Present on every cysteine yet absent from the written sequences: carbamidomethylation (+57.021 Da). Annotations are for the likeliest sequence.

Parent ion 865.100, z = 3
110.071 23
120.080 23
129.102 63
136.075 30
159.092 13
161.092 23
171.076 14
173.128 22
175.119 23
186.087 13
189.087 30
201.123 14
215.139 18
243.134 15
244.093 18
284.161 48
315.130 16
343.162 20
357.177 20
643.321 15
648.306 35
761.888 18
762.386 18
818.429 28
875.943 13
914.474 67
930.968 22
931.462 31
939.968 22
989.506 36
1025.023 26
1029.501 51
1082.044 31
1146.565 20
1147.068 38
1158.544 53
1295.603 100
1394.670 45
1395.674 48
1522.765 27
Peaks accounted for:
mz,ion
175.119,y1
643.321,y5
914.474,y8
1029.501,y9
1158.544,y10
1295.603,y11
648.306,y11++
1394.670,y12
1522.765,y13
761.888,y13++
818.429,y14++
875.943,y15++
939.968,y16++
989.506,y17++
1025.023,y18++
1082.044,y19++
1146.565,y20++
189.087,b2
930.968,y16-H2O++
931.462,y16-NH3++
171.076,b2-H2O
284.161,b3-H2O
161.092,a2
173.128,internal SI-CO
186.087,internal NA
201.123,internal SI
215.139,internal TI
243.134,internal IE
244.093,internal EN
315.130,internal ENA
343.162,internal VQD
357.177,internal IEN
110.071,Imm-H
120.080,Imm-F
136.075,Imm-Y
762.386,y13++ iso1
1147.068,y20++ iso1
1395.674,y12 iso1
Proposed peptide: TSIENAVQDIKVHEDGTITFGYR [firm]
Modifications: none | Elemental formula: C113H177N31O39 | Calculated monoisotopic mass: 2592.2820 Da | Explained intensity: 94% | Observed mass: 2592.278 Da | Stretches of unproven order: T1-S2, G16-I18, T19-Y22

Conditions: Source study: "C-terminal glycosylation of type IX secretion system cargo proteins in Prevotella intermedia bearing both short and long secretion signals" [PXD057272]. This sample is of Prevotella intermedia ATCC 25611 = DSM 20706 origin. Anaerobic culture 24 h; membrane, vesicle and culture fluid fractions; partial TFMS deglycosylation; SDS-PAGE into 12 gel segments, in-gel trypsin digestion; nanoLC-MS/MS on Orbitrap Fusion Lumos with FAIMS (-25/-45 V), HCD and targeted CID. Sample conditions: strain: ATCC 25611; medium: brain-heart infusion and tryptic soy broth with hemin, vitamin K and cysteine; time: 24 h growth. Digestion of the proteins employed trypsin. Acquired on Orbitrap Fusion Lumos.